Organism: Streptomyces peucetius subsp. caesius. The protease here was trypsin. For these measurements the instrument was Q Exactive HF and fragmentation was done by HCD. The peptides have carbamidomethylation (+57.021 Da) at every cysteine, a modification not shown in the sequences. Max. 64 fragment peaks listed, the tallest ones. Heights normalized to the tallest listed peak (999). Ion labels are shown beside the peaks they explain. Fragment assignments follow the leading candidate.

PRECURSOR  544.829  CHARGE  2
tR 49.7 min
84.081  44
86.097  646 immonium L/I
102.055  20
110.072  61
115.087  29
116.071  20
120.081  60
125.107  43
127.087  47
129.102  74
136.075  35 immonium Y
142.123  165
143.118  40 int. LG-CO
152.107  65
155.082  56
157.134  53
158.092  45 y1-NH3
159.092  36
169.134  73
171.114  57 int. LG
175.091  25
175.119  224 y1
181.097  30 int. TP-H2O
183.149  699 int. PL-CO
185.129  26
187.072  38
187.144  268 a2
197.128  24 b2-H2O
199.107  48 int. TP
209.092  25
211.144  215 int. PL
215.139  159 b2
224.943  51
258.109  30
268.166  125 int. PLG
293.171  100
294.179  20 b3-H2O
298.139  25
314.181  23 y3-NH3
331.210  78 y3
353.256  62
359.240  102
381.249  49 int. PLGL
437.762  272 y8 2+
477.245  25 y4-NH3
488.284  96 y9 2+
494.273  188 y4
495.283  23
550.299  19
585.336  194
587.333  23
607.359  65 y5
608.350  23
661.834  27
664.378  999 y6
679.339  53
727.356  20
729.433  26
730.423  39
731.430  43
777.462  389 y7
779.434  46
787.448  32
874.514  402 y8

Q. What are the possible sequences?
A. LTPLGLYGVR
Match confidence: near certain, 99%
Probable second peptide in the scan: ALLDHEVPGIPEAIR, 3+, precursor 543.97. Ions: b2 (185.13), y3 (359.24), b5 (550.30), y5 (585.34), b6 (679.34)